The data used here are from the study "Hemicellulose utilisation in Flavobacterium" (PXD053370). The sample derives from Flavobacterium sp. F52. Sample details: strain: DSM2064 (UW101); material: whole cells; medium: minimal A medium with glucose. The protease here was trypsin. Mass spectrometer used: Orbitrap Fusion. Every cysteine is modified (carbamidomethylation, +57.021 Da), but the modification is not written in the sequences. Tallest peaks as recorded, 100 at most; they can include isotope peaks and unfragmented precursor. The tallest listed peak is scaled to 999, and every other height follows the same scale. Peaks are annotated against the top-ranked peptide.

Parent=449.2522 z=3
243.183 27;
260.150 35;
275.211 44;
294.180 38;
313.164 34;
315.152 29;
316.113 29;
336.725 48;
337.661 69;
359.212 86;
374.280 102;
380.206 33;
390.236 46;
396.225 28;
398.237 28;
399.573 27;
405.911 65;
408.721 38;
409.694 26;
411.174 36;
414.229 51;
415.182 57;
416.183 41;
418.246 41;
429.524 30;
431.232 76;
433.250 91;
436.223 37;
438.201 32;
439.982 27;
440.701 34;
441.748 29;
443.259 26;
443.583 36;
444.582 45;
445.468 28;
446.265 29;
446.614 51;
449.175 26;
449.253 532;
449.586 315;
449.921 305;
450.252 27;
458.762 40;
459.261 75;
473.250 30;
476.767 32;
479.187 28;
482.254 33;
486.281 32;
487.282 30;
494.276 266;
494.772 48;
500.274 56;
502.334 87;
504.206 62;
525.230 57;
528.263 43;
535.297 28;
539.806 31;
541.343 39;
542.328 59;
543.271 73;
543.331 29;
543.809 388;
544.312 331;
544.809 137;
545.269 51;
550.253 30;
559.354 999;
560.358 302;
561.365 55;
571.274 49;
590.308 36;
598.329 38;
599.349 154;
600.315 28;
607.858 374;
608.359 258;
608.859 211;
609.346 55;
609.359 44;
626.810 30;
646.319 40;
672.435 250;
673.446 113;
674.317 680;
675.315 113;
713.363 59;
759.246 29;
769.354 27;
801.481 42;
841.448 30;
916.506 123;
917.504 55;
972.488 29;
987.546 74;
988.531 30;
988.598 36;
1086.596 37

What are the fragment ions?
275.211 y2 | 316.113 int ADE | 336.725 y6++ | 337.661 b6++ | 359.212 b3 | 374.280 y3 | 398.237 int IGQV | 415.182 int VADE | 443.259 precursor-H2O+++ | 443.583 precursor-NH3+++ | 449.253 precursor+++ | 449.586 precursor+++ M+1 | 449.921 precursor+++ M+2 | 450.252 precursor+++ M+3 | 458.762 y8++ | 494.276 y9++ | 502.334 y4 | 535.297 y10-NH3++ | 542.328 y5-NH3 | 543.331 y5-NH3 M+1 | 543.809 y10++ | 544.312 y10++ M+1 | 544.809 y10++ M+2 | 545.269 b5 | 559.354 y5 | 560.358 y5 M+1 | 561.365 y5 M+2 | 599.349 y11-NH3++ | 600.315 b11++ | 607.858 y11++ | 608.359 y11++ M+1 | 608.859 y11++ M+2 | 609.359 y11++ M+3 | 646.319 a6 | 672.435 y6 | 674.317 b6 | 675.315 b6 M+1 | 801.481 y7 | 916.506 y8 | 917.504 y8 M+1 | 972.488 b9 | 987.546 y9 | 1086.596 y10

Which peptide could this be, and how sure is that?
MKVADEIGQVKK, 99%

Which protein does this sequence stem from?
chorismate mutase (NU08_1524, A0A444W0H1, Flavobacterium anhuiense), residues 295 to 306 (other genes whose proteins hold it: 1).

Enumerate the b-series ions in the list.
b3, b5, b6, b9 and b11.

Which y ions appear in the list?
y2, y3, y4, y5, y6, y7, y8, y9, y10 and y11.

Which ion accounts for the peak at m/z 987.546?
That's y9 at m/z 987.546, in other words the last 9 residues (ADEIGQVKK), charge 1+.